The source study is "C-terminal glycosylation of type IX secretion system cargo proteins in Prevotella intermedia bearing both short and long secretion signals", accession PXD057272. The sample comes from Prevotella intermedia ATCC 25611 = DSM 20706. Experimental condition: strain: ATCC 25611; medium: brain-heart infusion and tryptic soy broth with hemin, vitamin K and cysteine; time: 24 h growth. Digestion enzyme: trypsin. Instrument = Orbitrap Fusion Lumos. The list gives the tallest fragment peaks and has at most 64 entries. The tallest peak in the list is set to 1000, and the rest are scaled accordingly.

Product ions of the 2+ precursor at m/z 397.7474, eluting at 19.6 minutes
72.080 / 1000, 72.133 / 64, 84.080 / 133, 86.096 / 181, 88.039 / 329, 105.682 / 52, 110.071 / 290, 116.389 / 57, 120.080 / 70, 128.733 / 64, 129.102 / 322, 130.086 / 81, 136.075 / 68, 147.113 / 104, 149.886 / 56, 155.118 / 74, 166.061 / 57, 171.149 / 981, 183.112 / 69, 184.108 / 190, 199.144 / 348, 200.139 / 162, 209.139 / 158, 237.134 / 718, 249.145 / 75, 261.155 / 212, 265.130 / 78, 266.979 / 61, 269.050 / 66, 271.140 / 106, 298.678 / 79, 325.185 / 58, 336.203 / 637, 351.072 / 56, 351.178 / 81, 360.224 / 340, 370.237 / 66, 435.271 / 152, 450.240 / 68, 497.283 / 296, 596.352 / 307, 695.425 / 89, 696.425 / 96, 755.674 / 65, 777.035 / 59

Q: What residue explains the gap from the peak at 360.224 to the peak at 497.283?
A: Observed difference: 137.059. Matching residue: histidine (H). Residue mass: 137.059.

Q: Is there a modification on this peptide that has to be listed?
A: No reportable modification.

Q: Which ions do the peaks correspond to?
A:
y1	147.113
y2	261.155
y3	360.224
y4	497.283
y4^2	249.145
y5	596.352
y5^2	298.678
y6	695.425
b2	199.144
b4	435.271
y1-H2O	129.102
y1-NH3	130.086
a2	171.149
internal-VH-CO	209.139
internal-VH	237.134
internal-VVH	336.203
internal-HVN	351.178
imm. V	72.080
imm. K-NH3	84.080
imm. H	110.071

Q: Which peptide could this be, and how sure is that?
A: VVVHVNK - almost certain, 99%